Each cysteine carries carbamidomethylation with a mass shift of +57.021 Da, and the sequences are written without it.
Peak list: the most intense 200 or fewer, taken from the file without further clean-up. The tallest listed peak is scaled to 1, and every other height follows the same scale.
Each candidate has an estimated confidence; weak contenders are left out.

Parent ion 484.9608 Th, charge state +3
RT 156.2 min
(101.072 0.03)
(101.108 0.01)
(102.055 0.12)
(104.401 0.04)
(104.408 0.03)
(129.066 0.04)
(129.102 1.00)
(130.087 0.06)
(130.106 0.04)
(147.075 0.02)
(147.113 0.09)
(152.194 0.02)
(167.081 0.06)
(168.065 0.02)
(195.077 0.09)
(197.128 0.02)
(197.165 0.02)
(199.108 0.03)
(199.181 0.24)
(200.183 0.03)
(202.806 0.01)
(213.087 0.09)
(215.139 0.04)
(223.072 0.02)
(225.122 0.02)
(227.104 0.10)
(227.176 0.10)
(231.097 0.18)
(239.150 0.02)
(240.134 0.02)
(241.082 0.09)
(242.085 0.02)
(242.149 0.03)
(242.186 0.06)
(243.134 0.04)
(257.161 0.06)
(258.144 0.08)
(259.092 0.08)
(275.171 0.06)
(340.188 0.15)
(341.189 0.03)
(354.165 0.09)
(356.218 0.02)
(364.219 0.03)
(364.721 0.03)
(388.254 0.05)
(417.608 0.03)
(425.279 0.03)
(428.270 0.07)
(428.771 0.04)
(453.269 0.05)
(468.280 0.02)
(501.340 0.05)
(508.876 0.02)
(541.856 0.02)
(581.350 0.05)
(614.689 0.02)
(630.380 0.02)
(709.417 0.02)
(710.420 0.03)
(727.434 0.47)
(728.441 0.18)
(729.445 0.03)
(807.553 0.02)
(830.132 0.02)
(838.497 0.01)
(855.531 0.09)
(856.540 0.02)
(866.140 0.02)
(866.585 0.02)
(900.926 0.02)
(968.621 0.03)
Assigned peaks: y1 at 147.113, y2 at 275.171, y3 at 388.254, y4 at 501.340, y5 at 630.380, y6 at 727.434, y6^2+ at 364.219, y7 at 855.531, y7^2+ at 428.270, y8 at 968.621, b2 at 259.092, y1-H2O at 129.102, y1-NH3 at 130.087, y2-H2O at 257.161, y2-NH3 at 258.144, y7-NH3 at 838.497, b2-H2O at 241.082, b3-H2O at 354.165, b6-NH3 at 709.417, b10-NH3^2+ at 581.350, a1 at 102.055, a2 at 231.097, int PEL at 340.188, int ELL at 356.218, int PELL at 453.269, int IKPE at 468.280, imm(Q) at 101.072, imm(K) at 101.108, y1-H2O isotope at 130.106, b2-H2O isotope at 242.085, int PEL isotope at 341.189, y7^2+ isotope at 428.771, y6 isotope at 728.441, y6 2nd isotope at 729.445, y7 isotope at 856.540
Rank 1: EELLIKPELLQK
Match confidence: 99%
Other possibilities: none in contention
PTMs: none; Formula: C67H117N15O20; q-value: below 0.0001; Source protein: Transcription termination factor Rho (rho, A0ABR4RBF0); Position in protein: 368-379; Protein's organism: Bordetella bronchiseptica; Observed mass: 1451.861 Da; Order taken from the database: none

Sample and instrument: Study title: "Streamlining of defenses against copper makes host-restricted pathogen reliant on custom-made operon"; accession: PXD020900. The sample was prepared from Bordetella bronchiseptica. The study examines how Bordetella species cope with copper excess. Bacteria grown in Stainer-Scholte medium with or without 2 mM CuSO4 were analysed by shotgun proteomics of soluble and insoluble fractions to find copper-induced proteins. Sample details: material: cells; medium: Stainer-Scholte medium. The proteins underwent trypsin digestion. The instrument in this experiment was Q Exactive.